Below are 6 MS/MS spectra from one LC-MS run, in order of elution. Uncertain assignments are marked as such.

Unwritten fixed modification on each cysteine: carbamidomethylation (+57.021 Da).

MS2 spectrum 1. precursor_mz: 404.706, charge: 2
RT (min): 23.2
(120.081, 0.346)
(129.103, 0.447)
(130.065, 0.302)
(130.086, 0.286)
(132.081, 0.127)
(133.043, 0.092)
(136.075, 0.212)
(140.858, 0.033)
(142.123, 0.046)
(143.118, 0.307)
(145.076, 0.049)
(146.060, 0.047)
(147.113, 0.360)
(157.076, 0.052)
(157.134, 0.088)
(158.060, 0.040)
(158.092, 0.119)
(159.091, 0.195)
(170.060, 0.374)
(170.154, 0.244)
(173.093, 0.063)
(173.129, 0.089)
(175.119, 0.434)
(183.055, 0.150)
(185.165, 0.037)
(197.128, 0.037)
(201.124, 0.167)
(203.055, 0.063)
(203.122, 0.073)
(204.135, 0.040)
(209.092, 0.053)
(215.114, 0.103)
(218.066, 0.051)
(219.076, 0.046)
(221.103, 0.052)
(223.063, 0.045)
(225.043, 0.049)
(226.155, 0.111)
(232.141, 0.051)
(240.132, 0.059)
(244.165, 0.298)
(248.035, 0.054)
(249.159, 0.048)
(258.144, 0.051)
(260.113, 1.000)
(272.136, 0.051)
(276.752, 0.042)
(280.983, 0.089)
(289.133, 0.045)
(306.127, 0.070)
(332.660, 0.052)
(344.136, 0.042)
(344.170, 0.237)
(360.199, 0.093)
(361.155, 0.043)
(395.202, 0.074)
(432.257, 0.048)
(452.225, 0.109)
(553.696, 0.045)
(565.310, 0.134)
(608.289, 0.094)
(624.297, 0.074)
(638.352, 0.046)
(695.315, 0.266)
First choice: ISGFCPK (prob. 0.75)
Interpreted peaks:
(120.081, 0.346) (imm(F))
(129.103, 0.447) (y1-H2O)
(130.065, 0.302) (?)
(130.086, 0.286) (y1-NH3)
(132.081, 0.127) (?)
(133.043, 0.092) (imm(C(cam)))
(136.075, 0.212) (?)
(140.858, 0.033) (?)
(142.123, 0.046) (?)
(143.118, 0.307) (?)
(145.076, 0.049) (?)
(146.060, 0.047) (?)
(147.113, 0.360) (y1)
(157.076, 0.052) (?)
(157.134, 0.088) (?)
(158.060, 0.040) (?)
(158.092, 0.119) (?)
(159.091, 0.195) (?)
(170.060, 0.374) (?)
(170.154, 0.244) (?)
(173.093, 0.063) (?)
(173.129, 0.089) (a2)
(175.119, 0.434) (?)
(183.055, 0.150) (?)
(185.165, 0.037) (?)
(197.128, 0.037) (?)
(201.124, 0.167) (b2)
(203.055, 0.063) (?)
(203.122, 0.073) (?)
(204.135, 0.040) (?)
(209.092, 0.053) (?)
(215.114, 0.103) (?)
(218.066, 0.051) (?)
(219.076, 0.046) (?)
(221.103, 0.052) (?)
(223.063, 0.045) (?)
(225.043, 0.049) (?)
(226.155, 0.111) (y2-H2O)
(232.141, 0.051) (?)
(240.132, 0.059) (b3-H2O)
(244.165, 0.298) (y2)
(248.035, 0.054) (?)
(249.159, 0.048) (?)
(258.144, 0.051) (b3)
(260.113, 1.000) (?)
(272.136, 0.051) (?)
(276.752, 0.042) (?)
(280.983, 0.089) (?)
(289.133, 0.045) (?)
(306.127, 0.070) (?)
(332.660, 0.052) (?)
(344.136, 0.042) (?)
(344.170, 0.237) (?)
(360.199, 0.093) (?)
(361.155, 0.043) (?)
(395.202, 0.074) (?)
(432.257, 0.048) (?)
(452.225, 0.109) (?)
(553.696, 0.045) (?)
(565.310, 0.134) (?)
(608.289, 0.094) (y5)
(624.297, 0.074) (?)
(638.352, 0.046) (?)
(695.315, 0.266) (y6)

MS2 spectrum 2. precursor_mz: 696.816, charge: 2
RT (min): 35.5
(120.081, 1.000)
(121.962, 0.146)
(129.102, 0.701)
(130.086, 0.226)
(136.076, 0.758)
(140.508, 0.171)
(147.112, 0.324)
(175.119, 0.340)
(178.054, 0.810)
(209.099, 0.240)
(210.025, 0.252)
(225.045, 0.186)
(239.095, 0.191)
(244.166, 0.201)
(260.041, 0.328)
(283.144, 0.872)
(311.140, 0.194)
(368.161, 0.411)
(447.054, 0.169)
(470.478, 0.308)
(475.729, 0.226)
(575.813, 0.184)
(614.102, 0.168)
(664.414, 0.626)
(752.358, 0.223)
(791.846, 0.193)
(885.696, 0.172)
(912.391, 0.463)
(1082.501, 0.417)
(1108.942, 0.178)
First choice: FYGICSECTKK (prob. 0.90)
Interpreted peaks:
(120.081, 1.000) (imm(F))
(121.962, 0.146) (?)
(129.102, 0.701) (y1-H2O)
(130.086, 0.226) (y1-NH3)
(136.076, 0.758) (imm(Y))
(140.508, 0.171) (?)
(147.112, 0.324) (y1)
(175.119, 0.340) (?)
(178.054, 0.810) (?)
(209.099, 0.240) (?)
(210.025, 0.252) (?)
(225.045, 0.186) (?)
(239.095, 0.191) (?)
(244.166, 0.201) (?)
(260.041, 0.328) (?)
(283.144, 0.872) (a2)
(311.140, 0.194) (b2)
(368.161, 0.411) (b3)
(447.054, 0.169) (?)
(470.478, 0.308) (?)
(475.729, 0.226) (?)
(575.813, 0.184) (?)
(614.102, 0.168) (?)
(664.414, 0.626) (?)
(752.358, 0.223) (y6)
(791.846, 0.193) (?)
(885.696, 0.172) (?)
(912.391, 0.463) (y7)
(1082.501, 0.417) (y9)
(1108.942, 0.178) (?)

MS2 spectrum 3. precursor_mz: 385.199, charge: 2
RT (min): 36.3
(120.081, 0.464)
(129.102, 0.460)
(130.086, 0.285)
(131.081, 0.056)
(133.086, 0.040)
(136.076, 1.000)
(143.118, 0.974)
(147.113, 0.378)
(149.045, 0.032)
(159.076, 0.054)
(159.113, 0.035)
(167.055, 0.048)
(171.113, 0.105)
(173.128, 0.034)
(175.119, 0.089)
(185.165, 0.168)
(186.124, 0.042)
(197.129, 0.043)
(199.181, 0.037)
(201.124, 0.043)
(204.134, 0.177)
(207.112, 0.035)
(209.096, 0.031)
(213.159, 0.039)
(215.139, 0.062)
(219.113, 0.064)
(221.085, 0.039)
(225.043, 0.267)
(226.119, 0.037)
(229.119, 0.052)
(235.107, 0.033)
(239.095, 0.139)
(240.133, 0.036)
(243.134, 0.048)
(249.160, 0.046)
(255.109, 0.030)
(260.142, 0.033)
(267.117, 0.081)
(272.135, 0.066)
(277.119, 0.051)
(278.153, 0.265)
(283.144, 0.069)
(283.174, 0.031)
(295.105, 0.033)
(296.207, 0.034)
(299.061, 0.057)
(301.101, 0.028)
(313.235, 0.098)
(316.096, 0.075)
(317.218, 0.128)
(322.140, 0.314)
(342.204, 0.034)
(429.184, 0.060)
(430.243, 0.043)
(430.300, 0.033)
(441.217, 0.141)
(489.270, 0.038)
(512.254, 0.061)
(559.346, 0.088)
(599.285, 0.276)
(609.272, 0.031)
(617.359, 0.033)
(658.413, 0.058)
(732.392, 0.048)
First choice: GLSAYMK (prob. 0.85)
Interpreted peaks:
(120.081, 0.464) (?)
(129.102, 0.460) (y1-H2O)
(130.086, 0.285) (y1-NH3)
(131.081, 0.056) (internal-SA-CO)
(133.086, 0.040) (?)
(136.076, 1.000) (imm(Y))
(143.118, 0.974) (a2)
(147.113, 0.378) (y1)
(149.045, 0.032) (?)
(159.076, 0.054) (internal-SA)
(159.113, 0.035) (?)
(167.055, 0.048) (?)
(171.113, 0.105) (b2)
(173.128, 0.034) (internal-LS-CO)
(175.119, 0.089) (?)
(185.165, 0.168) (?)
(186.124, 0.042) (?)
(197.129, 0.043) (?)
(199.181, 0.037) (?)
(201.124, 0.043) (internal-LS)
(204.134, 0.177) (?)
(207.112, 0.035) (internal-AY-CO)
(209.096, 0.031) (?)
(213.159, 0.039) (?)
(215.139, 0.062) (?)
(219.113, 0.064) (?)
(221.085, 0.039) (?)
(225.043, 0.267) (?)
(226.119, 0.037) (?)
(229.119, 0.052) (?)
(235.107, 0.033) (internal-AY)
(239.095, 0.139) (?)
(240.133, 0.036) (b3-H2O)
(243.134, 0.048) (?)
(249.160, 0.046) (?)
(255.109, 0.030) (?)
(260.142, 0.033) (y2-H2O)
(267.117, 0.081) (?)
(272.135, 0.066) (?)
(277.119, 0.051) (?)
(278.153, 0.265) (y2)
(283.144, 0.069) (?)
(283.174, 0.031) (?)
(295.105, 0.033) (?)
(296.207, 0.034) (?)
(299.061, 0.057) (?)
(301.101, 0.028) (?)
(313.235, 0.098) (?)
(316.096, 0.075) (?)
(317.218, 0.128) (?)
(322.140, 0.314) (internal-SAY)
(342.204, 0.034) (?)
(429.184, 0.060) (?)
(430.243, 0.043) (?)
(430.300, 0.033) (?)
(441.217, 0.141) (y3)
(489.270, 0.038) (?)
(512.254, 0.061) (y4)
(559.346, 0.088) (?)
(599.285, 0.276) (y5)
(609.272, 0.031) (?)
(617.359, 0.033) (?)
(658.413, 0.058) (?)
(732.392, 0.048) (?)

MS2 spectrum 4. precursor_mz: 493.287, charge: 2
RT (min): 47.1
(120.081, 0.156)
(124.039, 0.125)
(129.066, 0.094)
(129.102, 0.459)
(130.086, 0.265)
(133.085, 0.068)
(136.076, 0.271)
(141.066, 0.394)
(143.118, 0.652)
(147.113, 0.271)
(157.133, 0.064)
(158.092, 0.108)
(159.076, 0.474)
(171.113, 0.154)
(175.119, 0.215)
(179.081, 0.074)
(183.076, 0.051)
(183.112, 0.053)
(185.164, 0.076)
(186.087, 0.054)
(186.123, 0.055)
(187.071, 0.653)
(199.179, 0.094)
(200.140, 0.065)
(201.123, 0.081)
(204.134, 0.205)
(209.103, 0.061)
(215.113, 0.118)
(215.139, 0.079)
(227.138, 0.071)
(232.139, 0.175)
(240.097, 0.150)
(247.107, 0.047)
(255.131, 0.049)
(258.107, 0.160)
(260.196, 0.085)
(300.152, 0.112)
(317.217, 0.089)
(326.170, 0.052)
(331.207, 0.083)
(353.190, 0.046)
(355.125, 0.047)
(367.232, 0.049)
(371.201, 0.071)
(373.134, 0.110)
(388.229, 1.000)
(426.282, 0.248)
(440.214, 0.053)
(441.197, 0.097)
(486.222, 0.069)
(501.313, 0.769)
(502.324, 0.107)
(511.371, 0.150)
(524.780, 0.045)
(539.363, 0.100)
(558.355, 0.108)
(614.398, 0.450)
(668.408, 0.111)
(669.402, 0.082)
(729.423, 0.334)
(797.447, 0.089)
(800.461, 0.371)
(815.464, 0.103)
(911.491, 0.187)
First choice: GIEQANLLK (prob. 0.80)
Interpreted peaks:
(120.081, 0.156) (?)
(124.039, 0.125) (?)
(129.066, 0.094) (?)
(129.102, 0.459) (y1-H2O)
(130.086, 0.265) (y1-NH3)
(133.085, 0.068) (?)
(136.076, 0.271) (?)
(141.066, 0.394) (?)
(143.118, 0.652) (a2)
(147.113, 0.271) (y1)
(157.133, 0.064) (?)
(158.092, 0.108) (?)
(159.076, 0.474) (?)
(171.113, 0.154) (b2)
(175.119, 0.215) (?)
(179.081, 0.074) (?)
(183.076, 0.051) (?)
(183.112, 0.053) (?)
(185.164, 0.076) (?)
(186.087, 0.054) (?)
(186.123, 0.055) (?)
(187.071, 0.653) (?)
(199.179, 0.094) (?)
(200.140, 0.065) (?)
(201.123, 0.081) (?)
(204.134, 0.205) (?)
(209.103, 0.061) (?)
(215.113, 0.118) (?)
(215.139, 0.079) (?)
(227.138, 0.071) (?)
(232.139, 0.175) (?)
(240.097, 0.150) (?)
(247.107, 0.047) (?)
(255.131, 0.049) (?)
(258.107, 0.160) (?)
(260.196, 0.085) (y2)
(300.152, 0.112) (b3)
(317.217, 0.089) (?)
(326.170, 0.052) (?)
(331.207, 0.083) (?)
(353.190, 0.046) (?)
(355.125, 0.047) (?)
(367.232, 0.049) (?)
(371.201, 0.071) (?)
(373.134, 0.110) (?)
(388.229, 1.000) (?)
(426.282, 0.248) (?)
(440.214, 0.053) (?)
(441.197, 0.097) (?)
(486.222, 0.069) (?)
(501.313, 0.769) (?)
(502.324, 0.107) (?)
(511.371, 0.150) (?)
(524.780, 0.045) (?)
(539.363, 0.100) (?)
(558.355, 0.108) (y5)
(614.398, 0.450) (?)
(668.408, 0.111) (?)
(669.402, 0.082) (y6-NH3)
(729.423, 0.334) (?)
(797.447, 0.089) (y7-H2O)
(800.461, 0.371) (?)
(815.464, 0.103) (y7)
(911.491, 0.187) (?)
Probably co-isolated: GEADLIGVGR, charge 2, m/z 493.77; its peaks: y1 175.119, b2 187.071, y2 232.139, b3 258.107, y3 331.207, b4 373.134, y4 388.229, b5 486.222, y5 501.313, y6 614.398, y7 729.423, y8 800.461

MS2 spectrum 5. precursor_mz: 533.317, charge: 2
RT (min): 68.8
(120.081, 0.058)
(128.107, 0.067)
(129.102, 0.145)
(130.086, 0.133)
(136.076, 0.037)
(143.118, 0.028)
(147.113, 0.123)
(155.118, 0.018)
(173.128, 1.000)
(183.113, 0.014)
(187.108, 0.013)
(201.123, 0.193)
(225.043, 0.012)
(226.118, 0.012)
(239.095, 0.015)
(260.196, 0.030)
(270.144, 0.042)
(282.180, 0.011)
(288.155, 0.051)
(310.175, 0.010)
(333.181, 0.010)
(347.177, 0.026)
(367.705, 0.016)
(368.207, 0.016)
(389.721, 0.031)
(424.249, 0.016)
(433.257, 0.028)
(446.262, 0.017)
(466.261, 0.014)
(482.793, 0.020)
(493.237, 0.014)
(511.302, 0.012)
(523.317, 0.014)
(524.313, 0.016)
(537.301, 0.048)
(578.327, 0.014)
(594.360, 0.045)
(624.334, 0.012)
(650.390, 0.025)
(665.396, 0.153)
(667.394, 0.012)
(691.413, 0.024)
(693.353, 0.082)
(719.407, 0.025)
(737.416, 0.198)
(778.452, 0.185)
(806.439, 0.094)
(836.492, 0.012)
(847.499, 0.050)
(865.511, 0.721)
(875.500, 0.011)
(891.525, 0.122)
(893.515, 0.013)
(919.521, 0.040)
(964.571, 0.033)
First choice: SISLYELIK (prob. 0.60)
Interpreted peaks:
(120.081, 0.058) (?)
(128.107, 0.067) (?)
(129.102, 0.145) (y1-H2O)
(130.086, 0.133) (y1-NH3)
(136.076, 0.037) (imm(Y))
(143.118, 0.028) (?)
(147.113, 0.123) (y1)
(155.118, 0.018) (?)
(173.128, 1.000) (a2)
(183.113, 0.014) (b2-H2O)
(187.108, 0.013) (?)
(201.123, 0.193) (b2)
(225.043, 0.012) (?)
(226.118, 0.012) (?)
(239.095, 0.015) (?)
(260.196, 0.030) (y2)
(270.144, 0.042) (b3-H2O)
(282.180, 0.011) (?)
(288.155, 0.051) (b3)
(310.175, 0.010) (?)
(333.181, 0.010) (?)
(347.177, 0.026) (?)
(367.705, 0.016) (?)
(368.207, 0.016) (?)
(389.721, 0.031) (?)
(424.249, 0.016) (y7-H2O++)
(433.257, 0.028) (y7++)
(446.262, 0.017) (?)
(466.261, 0.014) (?)
(482.793, 0.020) (?)
(493.237, 0.014) (?)
(511.302, 0.012) (?)
(523.317, 0.014) (?)
(524.313, 0.016) (precursor-H2O++)
(537.301, 0.048) (?)
(578.327, 0.014) (?)
(594.360, 0.045) (?)
(624.334, 0.012) (?)
(650.390, 0.025) (?)
(665.396, 0.153) (y5)
(667.394, 0.012) (?)
(691.413, 0.024) (?)
(693.353, 0.082) (b6)
(719.407, 0.025) (?)
(737.416, 0.198) (?)
(778.452, 0.185) (?)
(806.439, 0.094) (b7)
(836.492, 0.012) (?)
(847.499, 0.050) (y7-H2O)
(865.511, 0.721) (y7)
(875.500, 0.011) (?)
(891.525, 0.122) (a8)
(893.515, 0.013) (?)
(919.521, 0.040) (b8)
(964.571, 0.033) (?)

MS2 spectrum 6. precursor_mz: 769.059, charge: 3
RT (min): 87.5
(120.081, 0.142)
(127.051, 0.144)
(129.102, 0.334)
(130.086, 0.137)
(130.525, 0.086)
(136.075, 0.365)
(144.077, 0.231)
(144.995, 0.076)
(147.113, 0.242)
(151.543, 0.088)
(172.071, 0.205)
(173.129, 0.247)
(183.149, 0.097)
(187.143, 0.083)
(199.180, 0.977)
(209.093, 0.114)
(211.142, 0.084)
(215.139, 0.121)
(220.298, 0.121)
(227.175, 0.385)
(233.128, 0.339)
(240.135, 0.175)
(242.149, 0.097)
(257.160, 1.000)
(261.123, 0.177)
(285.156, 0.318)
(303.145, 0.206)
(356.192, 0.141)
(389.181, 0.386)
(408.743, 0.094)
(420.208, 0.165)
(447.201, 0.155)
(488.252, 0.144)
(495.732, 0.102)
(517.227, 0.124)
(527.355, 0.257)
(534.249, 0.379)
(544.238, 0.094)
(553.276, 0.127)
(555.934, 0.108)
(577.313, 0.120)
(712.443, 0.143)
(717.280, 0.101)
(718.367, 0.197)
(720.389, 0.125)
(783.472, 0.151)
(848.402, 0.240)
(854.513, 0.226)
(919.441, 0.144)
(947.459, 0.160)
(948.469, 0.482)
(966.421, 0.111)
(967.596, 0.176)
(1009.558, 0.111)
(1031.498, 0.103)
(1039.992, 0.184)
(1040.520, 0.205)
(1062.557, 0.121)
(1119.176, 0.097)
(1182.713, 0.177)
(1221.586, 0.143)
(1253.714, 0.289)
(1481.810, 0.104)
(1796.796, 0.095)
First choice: LILQDHLNHCITEAINTGDK (prob. 0.90)
Interpreted peaks:
(120.081, 0.142) (?)
(127.051, 0.144) (?)
(129.102, 0.334) (y1-H2O)
(130.086, 0.137) (y1-NH3)
(130.525, 0.086) (?)
(136.075, 0.365) (?)
(144.077, 0.231) (?)
(144.995, 0.076) (?)
(147.113, 0.242) (y1)
(151.543, 0.088) (?)
(172.071, 0.205) (?)
(173.129, 0.247) (?)
(183.149, 0.097) (?)
(187.143, 0.083) (?)
(199.180, 0.977) (a2)
(209.093, 0.114) (?)
(211.142, 0.084) (?)
(215.139, 0.121) (?)
(220.298, 0.121) (?)
(227.175, 0.385) (b2)
(233.128, 0.339) (?)
(240.135, 0.175) (?)
(242.149, 0.097) (?)
(257.160, 1.000) (?)
(261.123, 0.177) (?)
(285.156, 0.318) (?)
(303.145, 0.206) (?)
(356.192, 0.141) (?)
(389.181, 0.386) (?)
(408.743, 0.094) (?)
(420.208, 0.165) (y4)
(447.201, 0.155) (?)
(488.252, 0.144) (?)
(495.732, 0.102) (?)
(517.227, 0.124) (y5-NH3)
(527.355, 0.257) (?)
(534.249, 0.379) (y5)
(544.238, 0.094) (?)
(553.276, 0.127) (?)
(555.934, 0.108) (?)
(577.313, 0.120) (?)
(712.443, 0.143) (?)
(717.280, 0.101) (?)
(718.367, 0.197) (y7)
(720.389, 0.125) (?)
(783.472, 0.151) (?)
(848.402, 0.240) (?)
(854.513, 0.226) (?)
(919.441, 0.144) (y16++)
(947.459, 0.160) (?)
(948.469, 0.482) (y9)
(966.421, 0.111) (?)
(967.596, 0.176) (?)
(1009.558, 0.111) (?)
(1031.498, 0.103) (y18-NH3++)
(1039.992, 0.184) (y18++)
(1040.520, 0.205) (?)
(1062.557, 0.121) (?)
(1119.176, 0.097) (?)
(1182.713, 0.177) (?)
(1221.586, 0.143) (y11)
(1253.714, 0.289) (?)
(1481.810, 0.104) (?)
(1796.796, 0.095) (?)

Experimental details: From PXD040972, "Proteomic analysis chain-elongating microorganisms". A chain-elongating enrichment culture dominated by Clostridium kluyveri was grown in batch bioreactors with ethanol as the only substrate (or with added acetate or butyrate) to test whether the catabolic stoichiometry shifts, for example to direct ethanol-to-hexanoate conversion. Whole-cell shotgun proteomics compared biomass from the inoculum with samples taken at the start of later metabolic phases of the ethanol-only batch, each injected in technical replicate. Experimental condition: organism: Clostridium kluyveri-dominated enrichment culture; material: cell pellet; medium: mineral medium. The digestion used trypsin. The mass spectrometer used was Q Exactive, with HCD as the fragmentation method.